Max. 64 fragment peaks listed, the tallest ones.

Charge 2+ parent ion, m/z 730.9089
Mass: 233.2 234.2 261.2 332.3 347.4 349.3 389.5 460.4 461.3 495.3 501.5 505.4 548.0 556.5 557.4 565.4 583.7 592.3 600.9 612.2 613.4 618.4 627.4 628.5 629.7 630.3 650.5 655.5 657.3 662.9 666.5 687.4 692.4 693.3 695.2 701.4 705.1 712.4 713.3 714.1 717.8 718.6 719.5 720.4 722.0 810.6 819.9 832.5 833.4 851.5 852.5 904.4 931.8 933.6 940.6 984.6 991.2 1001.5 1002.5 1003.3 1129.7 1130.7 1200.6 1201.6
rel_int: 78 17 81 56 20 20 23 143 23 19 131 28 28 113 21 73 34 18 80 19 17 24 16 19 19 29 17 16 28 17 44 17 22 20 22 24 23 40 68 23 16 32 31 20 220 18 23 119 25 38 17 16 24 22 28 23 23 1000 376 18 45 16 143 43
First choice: FIAQPANTLSGTLK
Probability: 99%
Modified residues: none
Mass error: -0.2 ppm
Share of listed intensity explained: 70%
Cleavages seen: 6 of 13
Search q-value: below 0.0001
Neutral mass: 1459.803 Da
Order not shown by the fragments: F1-I2, P5-T8, S10-T12, L13-K14
Interpreted peaks: 233.2 a2, 261.2 b2, 332.3 b3, 460.4 b4, 461.3 b4 iso1, 501.5 y10^2+, 505.4 y5, 556.5 y11-H2O^2+, 565.4 y11^2+, 600.9 y12^2+, 618.4 y6, 701.4 y7-H2O, 722.0 p-H2O^2+, 984.6 y10-NH3, 1001.5 y10, 1002.5 y10 iso1, 1129.7 y11, 1130.7 y11 iso1, 1200.6 y12, 1201.6 b12

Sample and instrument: Organisms in this study: Bathymodiolus thermophilus and Bathymodiolus azoricus. Experimental condition: material: gill tissue. Enzyme used for proteolysis: trypsin. Fragment masses are of low resolution, good to about 0.5 m/z.